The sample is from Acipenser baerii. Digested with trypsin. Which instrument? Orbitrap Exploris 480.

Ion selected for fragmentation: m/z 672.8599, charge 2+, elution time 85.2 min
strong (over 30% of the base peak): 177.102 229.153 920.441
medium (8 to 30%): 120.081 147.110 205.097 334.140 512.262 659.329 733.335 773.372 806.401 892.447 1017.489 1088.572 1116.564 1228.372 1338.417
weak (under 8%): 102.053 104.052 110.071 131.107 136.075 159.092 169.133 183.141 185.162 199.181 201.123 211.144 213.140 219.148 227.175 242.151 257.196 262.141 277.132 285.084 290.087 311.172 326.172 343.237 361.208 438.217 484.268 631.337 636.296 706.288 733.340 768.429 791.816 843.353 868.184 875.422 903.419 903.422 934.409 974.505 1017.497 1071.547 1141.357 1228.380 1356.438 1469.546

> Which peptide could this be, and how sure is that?
FGGLHFFNPVPL [confident]

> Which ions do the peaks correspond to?
110.071 [immonium H], 120.081 [immonium F], 177.102 [a2], 205.097 [b2], 211.144 [y2-18], 229.153 [y2], 311.172 [internal NPV], 484.268 [a5], 512.262 [b5], 631.337 [a6], 659.329 [b6], 806.401 [b7], 892.447 [a8], 903.419 [b8-17], 920.441 [b8], 1017.497 [b9], 1088.572 [a10], 1116.564 [b10]